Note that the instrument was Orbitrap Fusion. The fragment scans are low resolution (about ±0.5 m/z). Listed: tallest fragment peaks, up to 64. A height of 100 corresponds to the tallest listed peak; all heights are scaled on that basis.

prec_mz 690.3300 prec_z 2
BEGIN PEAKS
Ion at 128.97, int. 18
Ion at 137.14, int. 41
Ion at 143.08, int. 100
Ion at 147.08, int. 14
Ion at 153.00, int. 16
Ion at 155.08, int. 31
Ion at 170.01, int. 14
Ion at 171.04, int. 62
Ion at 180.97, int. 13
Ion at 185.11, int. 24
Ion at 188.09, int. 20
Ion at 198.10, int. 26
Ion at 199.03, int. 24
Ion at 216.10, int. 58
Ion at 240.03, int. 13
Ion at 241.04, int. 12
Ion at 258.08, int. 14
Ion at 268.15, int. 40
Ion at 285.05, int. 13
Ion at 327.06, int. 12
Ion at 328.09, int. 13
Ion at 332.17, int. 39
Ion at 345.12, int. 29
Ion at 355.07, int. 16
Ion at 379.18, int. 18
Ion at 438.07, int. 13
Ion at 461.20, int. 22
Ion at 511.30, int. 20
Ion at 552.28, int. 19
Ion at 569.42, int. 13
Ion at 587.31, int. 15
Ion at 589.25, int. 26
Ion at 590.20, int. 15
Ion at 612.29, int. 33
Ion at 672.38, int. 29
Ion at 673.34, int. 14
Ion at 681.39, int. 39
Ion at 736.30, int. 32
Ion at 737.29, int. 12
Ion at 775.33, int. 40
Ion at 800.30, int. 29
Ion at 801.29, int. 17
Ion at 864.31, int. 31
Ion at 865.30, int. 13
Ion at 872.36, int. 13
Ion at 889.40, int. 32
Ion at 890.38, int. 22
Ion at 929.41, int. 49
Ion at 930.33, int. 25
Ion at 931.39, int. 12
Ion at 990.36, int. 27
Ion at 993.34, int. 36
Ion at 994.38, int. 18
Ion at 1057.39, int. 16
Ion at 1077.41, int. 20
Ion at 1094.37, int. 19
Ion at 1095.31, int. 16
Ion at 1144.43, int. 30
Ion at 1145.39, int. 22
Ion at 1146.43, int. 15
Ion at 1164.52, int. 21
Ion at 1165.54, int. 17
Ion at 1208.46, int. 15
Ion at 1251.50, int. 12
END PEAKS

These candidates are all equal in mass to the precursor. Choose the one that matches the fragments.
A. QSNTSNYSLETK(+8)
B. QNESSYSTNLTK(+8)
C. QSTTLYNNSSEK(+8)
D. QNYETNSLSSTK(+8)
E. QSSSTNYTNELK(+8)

QSSSTNYTNELK(+8), listed as E.

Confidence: very high, 99%
Peak labels: y1-H2O (137.14), y1 (155.08), a2 (188.09), b2-H2O (198.10), b2 (216.10), y2 (268.15), b3-H2O (285.05), y3-H2O or y6-H2O++ (379.18), y4 (511.30), y5 (612.29), p-H2O++ (681.39), y6 (775.33), y7-NH3 (872.36), y7 (889.40), y7 isotope (890.38), y8 (990.36), y9 (1077.41), b10-H2O (1094.37), b10-H2O isotope (1095.31), y10 (1164.52), y10 isotope (1165.54), b11-NH3 (1208.46), y11 (1251.50)